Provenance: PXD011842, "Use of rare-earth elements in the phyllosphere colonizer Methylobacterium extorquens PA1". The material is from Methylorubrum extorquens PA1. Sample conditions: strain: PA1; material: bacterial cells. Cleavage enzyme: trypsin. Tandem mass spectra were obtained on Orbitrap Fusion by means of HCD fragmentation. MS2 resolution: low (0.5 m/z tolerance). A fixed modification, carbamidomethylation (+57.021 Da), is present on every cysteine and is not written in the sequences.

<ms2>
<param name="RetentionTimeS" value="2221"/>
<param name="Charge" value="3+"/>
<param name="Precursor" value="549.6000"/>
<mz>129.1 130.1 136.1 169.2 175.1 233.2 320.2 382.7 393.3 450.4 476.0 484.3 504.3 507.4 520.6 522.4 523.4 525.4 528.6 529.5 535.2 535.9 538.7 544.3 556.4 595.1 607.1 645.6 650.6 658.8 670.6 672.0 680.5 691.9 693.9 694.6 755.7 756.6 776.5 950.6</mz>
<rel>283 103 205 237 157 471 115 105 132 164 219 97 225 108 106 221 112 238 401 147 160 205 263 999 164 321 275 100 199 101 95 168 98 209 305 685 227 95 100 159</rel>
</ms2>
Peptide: M(+15.99)ISSYVGENKEFAR - secure, 99%
PTMs: oxidation on M1
Chemical formula: C71H111N19O24S
Theoretical neutral mass: 1645.7770 Da
Mass error: +0.7 ppm
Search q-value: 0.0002
Precursor neutral mass: 1645.778 Da
Stretches of unproven order: M1-I2, G7-K10, F12-A13
Peak annotations:
Y immonium	136.1
y1	175.1
a2	233.2
a3	320.2
y3	393.3
y8^2+	476.0
y4	522.4
y9^2+	525.4
y10^2+	607.1
y5 or y11^2+	650.6
y12^2+	693.9
y8	950.6